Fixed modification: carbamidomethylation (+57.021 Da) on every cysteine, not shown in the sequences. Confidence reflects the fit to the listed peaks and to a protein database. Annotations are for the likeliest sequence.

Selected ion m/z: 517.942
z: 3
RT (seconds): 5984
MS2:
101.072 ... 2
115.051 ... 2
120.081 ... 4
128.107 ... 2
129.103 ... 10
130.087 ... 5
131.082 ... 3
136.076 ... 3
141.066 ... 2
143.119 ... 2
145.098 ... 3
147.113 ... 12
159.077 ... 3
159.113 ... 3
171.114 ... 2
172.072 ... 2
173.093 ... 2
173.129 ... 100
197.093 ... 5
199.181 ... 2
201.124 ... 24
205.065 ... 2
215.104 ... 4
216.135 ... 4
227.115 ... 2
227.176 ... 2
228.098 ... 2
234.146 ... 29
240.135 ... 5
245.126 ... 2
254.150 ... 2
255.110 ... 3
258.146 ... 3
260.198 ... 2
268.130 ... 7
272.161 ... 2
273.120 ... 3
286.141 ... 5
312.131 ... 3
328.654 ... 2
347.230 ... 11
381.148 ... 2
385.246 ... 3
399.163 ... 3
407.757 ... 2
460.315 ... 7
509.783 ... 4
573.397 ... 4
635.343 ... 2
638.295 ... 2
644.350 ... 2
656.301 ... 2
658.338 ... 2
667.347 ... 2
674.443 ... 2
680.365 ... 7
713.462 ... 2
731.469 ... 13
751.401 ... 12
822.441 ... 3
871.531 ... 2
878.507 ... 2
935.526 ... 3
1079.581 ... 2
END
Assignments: GG internal 115.051; y1-18 129.103; y1-17 130.087; GT-28 internal 131.082; GT-18 internal 141.066; LG-28 internal 143.119; y1 147.113; GT internal 159.077; LG internal 171.114; GGG internal 172.072; a2 173.129; LL-28 internal 199.181; b2 201.124; GM(ox) internal 205.065; y2-18 216.135; LL internal 227.176; y2 234.146; b3-18 240.135; GTL-18 internal 254.150; b3 258.146; GTL internal 272.161; GGGT internal 273.120; y3 347.230; GTLL internal 385.246; y4 460.315; y5 573.397; b9-18 656.301; y15-18(2+) 667.347; y6 674.443; y7-18 713.462; y7 731.469; y9-64 871.531; y8 878.507; y9 935.526; y11 1079.581
Likeliest peptide: SLGGGTGSGM(ox)GTLLLSK (0.50); alternatively SLGGGTGSGM(ox)GTLLISK (0.50)
Mass alone cannot separate the I and L versions.
Precursor neutral mass: 1550.804 Da

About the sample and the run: Biological source: Homo sapiens. Conditions of this sample: material: colorectal tissue, microdissected cells (FFPE); clinical group: cancer. MS/MS fragmentation: HCD.